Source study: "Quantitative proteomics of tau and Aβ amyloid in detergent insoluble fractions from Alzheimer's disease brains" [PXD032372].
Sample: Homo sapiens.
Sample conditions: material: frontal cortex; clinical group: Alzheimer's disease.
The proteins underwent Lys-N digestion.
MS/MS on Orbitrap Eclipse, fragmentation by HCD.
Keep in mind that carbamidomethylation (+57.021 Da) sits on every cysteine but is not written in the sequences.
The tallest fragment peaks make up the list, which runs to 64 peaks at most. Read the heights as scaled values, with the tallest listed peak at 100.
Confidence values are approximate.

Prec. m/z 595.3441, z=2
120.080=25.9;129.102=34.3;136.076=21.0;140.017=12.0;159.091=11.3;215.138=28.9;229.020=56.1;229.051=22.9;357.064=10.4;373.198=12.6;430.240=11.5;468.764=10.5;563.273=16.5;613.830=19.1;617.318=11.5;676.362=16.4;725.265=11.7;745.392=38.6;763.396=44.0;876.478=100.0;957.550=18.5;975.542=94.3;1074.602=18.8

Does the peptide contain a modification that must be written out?
No modification to report.

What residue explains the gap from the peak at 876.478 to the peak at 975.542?
The gap is 99.064, which matches valine (V), residue mass 99.068.

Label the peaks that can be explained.
  215.138 y2
  563.273 b5
  676.362 b6
  763.396 b7
  876.478 b8
  975.542 b9
  1074.602 b10
  430.240 b4-H2O
  745.392 b7-H2O
  373.198 b7-H2O²⁺
  957.550 b9-H2O
  120.080 imm. F

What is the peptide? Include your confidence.
KATFDISLVVP - 99%

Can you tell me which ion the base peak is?
m/z: 876.478 | Ion: b8 | Description: the first 8 residues (KATFDISL), charge 1+

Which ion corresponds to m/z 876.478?
m/z 876.478 is assigned as b8, that is, the first 8 residues (KATFDISL), charge 1+.

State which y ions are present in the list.
y2.

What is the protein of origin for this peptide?
Puromycin-sensitive aminopeptidase-like protein (NPEPPSL1, A6NEC2), residues 197 to 207; number of other genes with the same peptide: 1.